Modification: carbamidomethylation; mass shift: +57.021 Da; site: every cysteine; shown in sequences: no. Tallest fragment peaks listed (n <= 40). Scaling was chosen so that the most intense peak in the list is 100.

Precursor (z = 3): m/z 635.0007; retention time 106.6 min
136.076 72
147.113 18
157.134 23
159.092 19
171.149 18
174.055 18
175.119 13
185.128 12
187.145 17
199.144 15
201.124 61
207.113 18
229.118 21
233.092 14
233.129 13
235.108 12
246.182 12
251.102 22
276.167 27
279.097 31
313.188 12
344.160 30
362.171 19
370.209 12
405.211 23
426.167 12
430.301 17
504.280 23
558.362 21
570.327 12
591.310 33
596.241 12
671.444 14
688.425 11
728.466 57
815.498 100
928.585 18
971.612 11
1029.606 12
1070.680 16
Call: YDFSTPYTISGIQALVK (prob. 99%)
Elemental formula: C89H135N19O27 | Explained intensity: 66% | From protein: L-cystine-binding protein TcyJ (tcyJ, P0AEM9) | Location: 118-134 | Species: Escherichia coli | Residues the ladder does not order: Y1-D2, S4-T8, A14-L15
Fragment matches: immonium Y = 136.076; y1 = 147.113; int AL-CO = 157.134; int AL = 185.128; int IS = 201.124; int FS-CO = 207.113; int FS = 235.108; y2 = 246.182; a2 = 251.102; b2 = 279.097; int IQA = 313.188; int TPY-H2O = 344.160; int TPY = 362.171; int GIQA = 370.209; b3 = 426.167; y4 = 430.301; y5 = 558.362; b5-H2O = 596.241; y6 = 671.444; y7 = 728.466; y8 = 815.498; y9 = 928.585

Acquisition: The specimen is from Escherichia coli. Conditions of this sample: strain: K-12; material: cell pellet; medium: M9 minimal medium with glucose. Digestion: trypsin. The fragmentation method was HCD, and the measurements were made on Q Exactive Plus.